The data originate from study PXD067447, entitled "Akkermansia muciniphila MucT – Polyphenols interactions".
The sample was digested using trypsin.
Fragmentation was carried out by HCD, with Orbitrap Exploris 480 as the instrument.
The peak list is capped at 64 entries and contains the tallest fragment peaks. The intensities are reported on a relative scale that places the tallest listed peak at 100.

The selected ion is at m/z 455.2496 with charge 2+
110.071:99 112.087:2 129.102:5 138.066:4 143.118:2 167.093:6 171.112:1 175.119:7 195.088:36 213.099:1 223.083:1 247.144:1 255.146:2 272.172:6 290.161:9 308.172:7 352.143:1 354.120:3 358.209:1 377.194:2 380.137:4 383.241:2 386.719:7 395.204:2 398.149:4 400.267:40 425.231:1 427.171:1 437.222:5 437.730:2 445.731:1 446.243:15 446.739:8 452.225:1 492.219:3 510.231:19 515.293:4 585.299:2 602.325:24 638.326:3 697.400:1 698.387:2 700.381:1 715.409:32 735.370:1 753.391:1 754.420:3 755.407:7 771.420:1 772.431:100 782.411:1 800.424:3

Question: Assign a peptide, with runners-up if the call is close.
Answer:
1. HGLSDKPR | 0.99

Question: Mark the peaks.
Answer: 110.071 imm H, 112.087 imm R-NH3, 143.118 int. GL-CO, 167.093 a(2), 171.112 int. GL, 175.119 y(1), 195.088 b(2), 255.146 y(2)-NH3, 272.172 y(2), 290.161 b(3)-H2O, 308.172 b(3), 358.209 y(6)++, 377.194 b(4)-H2O, 383.241 y(3)-NH3, 386.719 y(7)++, 395.204 b(4), 400.267 y(3), 446.243 p-H2O++, 446.739 p-NH3++, 492.219 b(5)-H2O, 510.231 b(5), 515.293 y(4), 585.299 y(5)-NH3, 602.325 y(5), 638.326 b(6), 697.400 y(6)-H2O, 698.387 y(6)-NH3, 715.409 y(6), 754.420 y(7)-H2O, 755.407 y(7)-NH3, 772.431 y(7)

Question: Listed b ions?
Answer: b2, b3, b4, b5 and b6.